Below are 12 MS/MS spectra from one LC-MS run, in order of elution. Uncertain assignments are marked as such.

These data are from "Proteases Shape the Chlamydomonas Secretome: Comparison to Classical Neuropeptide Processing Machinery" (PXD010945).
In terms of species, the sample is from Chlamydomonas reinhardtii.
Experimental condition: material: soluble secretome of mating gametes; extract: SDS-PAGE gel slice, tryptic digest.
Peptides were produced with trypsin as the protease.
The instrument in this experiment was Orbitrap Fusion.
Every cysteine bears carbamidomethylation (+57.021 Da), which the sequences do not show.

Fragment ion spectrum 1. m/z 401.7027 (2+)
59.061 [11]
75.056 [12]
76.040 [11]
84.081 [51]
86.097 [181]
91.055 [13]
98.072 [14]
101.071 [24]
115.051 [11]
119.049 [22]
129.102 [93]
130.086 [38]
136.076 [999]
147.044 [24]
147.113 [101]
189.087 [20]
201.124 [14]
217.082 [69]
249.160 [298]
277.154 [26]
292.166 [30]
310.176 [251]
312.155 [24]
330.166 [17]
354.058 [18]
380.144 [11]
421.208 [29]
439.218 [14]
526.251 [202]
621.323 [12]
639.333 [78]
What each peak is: no assignments
Rank 1: unassigned
Measured neutral mass: 801.391 Da

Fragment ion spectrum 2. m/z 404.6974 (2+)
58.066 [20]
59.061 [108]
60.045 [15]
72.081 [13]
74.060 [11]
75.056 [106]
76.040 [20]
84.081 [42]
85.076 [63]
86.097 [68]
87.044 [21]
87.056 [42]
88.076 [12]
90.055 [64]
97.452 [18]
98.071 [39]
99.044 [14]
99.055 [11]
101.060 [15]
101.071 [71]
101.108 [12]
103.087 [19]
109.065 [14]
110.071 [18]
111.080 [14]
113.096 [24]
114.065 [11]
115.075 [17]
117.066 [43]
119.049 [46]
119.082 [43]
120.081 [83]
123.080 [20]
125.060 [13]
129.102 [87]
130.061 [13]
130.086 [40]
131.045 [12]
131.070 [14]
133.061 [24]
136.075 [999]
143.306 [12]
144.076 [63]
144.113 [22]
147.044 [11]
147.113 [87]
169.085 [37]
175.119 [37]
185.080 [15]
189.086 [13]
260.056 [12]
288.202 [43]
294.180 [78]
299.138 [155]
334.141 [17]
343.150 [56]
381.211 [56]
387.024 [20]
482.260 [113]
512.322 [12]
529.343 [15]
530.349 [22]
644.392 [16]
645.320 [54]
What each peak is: no assignments
Rank 1: unidentified
Measured neutral mass: 807.380 Da

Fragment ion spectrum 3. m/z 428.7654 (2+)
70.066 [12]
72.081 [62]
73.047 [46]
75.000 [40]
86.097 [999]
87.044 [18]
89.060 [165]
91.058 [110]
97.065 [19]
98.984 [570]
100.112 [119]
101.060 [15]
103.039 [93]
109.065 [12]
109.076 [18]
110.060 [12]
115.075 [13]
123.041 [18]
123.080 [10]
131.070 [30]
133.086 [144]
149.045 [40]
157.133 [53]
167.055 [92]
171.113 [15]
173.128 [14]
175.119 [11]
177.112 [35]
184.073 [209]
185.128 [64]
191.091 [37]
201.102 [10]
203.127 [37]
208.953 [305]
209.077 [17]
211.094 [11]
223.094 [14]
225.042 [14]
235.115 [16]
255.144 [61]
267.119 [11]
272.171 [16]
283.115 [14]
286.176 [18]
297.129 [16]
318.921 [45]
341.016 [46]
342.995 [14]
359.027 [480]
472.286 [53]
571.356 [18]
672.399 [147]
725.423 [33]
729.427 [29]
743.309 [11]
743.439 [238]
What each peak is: no assignments
Rank 1: no confident match
Measured neutral mass: 855.516 Da

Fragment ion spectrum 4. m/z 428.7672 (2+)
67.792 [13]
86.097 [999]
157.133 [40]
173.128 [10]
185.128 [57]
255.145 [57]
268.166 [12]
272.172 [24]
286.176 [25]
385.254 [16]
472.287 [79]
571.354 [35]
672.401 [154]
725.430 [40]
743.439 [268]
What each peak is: no assignments
Rank 1: no peptide assigned
Measured neutral mass: 855.520 Da

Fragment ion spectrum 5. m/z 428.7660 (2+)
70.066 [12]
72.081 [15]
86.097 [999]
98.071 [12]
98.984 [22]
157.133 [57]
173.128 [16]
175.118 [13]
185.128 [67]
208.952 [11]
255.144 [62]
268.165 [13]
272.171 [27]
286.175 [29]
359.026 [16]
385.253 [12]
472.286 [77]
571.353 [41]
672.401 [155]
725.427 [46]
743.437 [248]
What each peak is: 86.097: imm(L/I), 743.437: y7, 185.128: LA internal, 255.144: y2-NH3, 157.133: LA-CO internal, 725.427: y7-H2O, 272.171: y2, 173.128: a2, 175.118: y1, 385.253: y3, 70.066: imm(P)
Rank 1: LSSLALPR
Match confidence: 80%
Could also be: none of these (confidence 20%)
Measured neutral mass: 855.517 Da

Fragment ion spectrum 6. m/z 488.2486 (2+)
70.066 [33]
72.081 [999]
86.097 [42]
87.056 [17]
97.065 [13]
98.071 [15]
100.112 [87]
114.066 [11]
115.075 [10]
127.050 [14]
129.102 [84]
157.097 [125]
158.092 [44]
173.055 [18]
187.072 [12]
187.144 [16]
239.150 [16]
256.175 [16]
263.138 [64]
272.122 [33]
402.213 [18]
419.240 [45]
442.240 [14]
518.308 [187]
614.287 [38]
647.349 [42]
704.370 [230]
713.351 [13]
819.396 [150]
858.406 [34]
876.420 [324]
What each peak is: no assignments
Rank 1: unassigned
Measured neutral mass: 974.483 Da

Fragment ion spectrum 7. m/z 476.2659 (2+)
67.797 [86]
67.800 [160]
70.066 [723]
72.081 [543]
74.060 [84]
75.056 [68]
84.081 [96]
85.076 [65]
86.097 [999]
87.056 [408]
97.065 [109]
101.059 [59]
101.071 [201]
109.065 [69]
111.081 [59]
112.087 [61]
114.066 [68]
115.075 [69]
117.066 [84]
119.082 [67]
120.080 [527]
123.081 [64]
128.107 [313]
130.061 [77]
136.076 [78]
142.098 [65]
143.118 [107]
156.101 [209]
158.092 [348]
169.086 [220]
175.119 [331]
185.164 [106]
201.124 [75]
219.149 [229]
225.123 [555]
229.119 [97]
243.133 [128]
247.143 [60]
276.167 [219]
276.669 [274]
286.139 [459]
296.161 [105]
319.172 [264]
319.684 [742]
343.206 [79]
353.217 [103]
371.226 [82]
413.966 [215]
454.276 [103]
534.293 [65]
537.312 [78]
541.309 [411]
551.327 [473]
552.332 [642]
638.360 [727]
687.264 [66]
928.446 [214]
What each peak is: no assignments
Rank 1: no reliable match
Measured neutral mass: 950.517 Da

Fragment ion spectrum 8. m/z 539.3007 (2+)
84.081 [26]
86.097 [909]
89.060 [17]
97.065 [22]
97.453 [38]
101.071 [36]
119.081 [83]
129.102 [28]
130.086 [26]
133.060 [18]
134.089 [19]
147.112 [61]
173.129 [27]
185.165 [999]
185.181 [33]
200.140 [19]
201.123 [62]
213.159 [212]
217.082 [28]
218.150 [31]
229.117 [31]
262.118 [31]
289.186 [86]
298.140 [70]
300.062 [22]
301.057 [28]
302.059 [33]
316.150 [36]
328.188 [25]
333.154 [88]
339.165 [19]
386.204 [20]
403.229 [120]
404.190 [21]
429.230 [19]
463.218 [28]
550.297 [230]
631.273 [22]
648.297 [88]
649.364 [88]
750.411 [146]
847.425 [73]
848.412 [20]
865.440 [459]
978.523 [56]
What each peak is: no assignments
Rank 1: unassigned
Measured neutral mass: 1076.587 Da

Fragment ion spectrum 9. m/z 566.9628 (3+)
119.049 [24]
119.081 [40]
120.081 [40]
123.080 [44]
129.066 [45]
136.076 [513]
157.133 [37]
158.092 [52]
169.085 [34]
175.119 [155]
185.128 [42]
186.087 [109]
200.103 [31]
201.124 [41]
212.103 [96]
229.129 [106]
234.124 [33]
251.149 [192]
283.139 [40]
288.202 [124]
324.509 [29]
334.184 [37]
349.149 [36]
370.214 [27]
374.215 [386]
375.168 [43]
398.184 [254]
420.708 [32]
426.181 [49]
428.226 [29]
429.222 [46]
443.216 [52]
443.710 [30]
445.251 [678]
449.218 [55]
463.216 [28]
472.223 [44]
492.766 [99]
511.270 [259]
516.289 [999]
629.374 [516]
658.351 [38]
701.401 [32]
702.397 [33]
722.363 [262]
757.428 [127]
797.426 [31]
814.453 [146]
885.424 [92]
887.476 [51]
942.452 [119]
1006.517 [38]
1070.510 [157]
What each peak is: 516.289: y6, 445.251: y5, 629.374: y7, 136.076: imm(Y), 374.215: y4, 722.363: b6, 511.270: b4, 398.184: b3, 251.149: b2, 1070.510: b9, 175.119: y1, 814.453: y9, 757.428: y8, 942.452: b8, 186.087: GQ internal, 229.129: y2-NH3, 212.103: PN internal, 885.424: b7, 158.092: y1-NH3, 443.216: b7²⁺, 129.066: AG internal, 472.223: M[+15.9949]LPN internal, 375.168: PNY internal, 185.128: LA internal, 157.133: LA-CO internal, 349.149: YGQ internal, 200.103: AAG internal, 797.426: y9-NH3, 428.226: y5-NH3, 463.216: b8-NH3²⁺
Rank 1: LHM[+15.9949]LPNYGQLAAGAAR
Match confidence: 90%
Could also be: n/a
Modified residues: oxidation on M3
Elemental formula: C74H119N23O21S
Measured neutral mass: 1697.867 Da
Order taken from the database: L1-H2, P5-N6, G13-A15

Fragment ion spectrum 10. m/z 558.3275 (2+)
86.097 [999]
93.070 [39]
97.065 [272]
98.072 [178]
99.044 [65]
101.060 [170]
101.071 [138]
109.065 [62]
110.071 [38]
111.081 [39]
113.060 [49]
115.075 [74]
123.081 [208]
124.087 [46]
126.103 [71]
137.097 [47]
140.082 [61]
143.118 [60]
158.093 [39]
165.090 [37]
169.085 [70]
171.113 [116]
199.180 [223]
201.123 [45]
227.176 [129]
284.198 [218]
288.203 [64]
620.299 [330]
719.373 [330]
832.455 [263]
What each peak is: no assignments
Rank 1: no peptide assigned
Measured neutral mass: 1114.640 Da

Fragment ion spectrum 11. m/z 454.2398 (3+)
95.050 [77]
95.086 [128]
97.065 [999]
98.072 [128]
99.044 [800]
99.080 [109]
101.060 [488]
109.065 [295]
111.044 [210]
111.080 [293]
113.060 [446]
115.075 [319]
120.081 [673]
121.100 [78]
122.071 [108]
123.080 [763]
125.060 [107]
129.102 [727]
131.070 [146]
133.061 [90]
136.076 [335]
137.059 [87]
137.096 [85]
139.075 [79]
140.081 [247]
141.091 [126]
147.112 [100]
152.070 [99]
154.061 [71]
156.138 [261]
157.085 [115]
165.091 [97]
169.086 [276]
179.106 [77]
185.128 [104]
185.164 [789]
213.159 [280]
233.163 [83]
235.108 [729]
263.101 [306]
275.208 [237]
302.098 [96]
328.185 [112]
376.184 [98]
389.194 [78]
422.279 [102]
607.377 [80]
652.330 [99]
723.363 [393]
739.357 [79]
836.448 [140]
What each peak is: no assignments
Rank 1: unassigned
Measured neutral mass: 1359.698 Da

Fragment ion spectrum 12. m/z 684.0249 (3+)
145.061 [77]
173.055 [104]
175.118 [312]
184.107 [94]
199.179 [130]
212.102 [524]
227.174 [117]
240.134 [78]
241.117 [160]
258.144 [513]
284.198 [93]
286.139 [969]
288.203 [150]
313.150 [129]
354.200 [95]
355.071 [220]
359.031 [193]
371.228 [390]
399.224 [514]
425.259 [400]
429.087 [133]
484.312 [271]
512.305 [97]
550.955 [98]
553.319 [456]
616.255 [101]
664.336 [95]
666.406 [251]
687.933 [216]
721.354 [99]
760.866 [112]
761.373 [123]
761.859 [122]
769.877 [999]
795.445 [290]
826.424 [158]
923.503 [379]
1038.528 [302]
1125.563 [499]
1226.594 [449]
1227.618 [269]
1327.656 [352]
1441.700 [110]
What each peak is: no assignments
Rank 1: not identified
Measured neutral mass: 2049.053 Da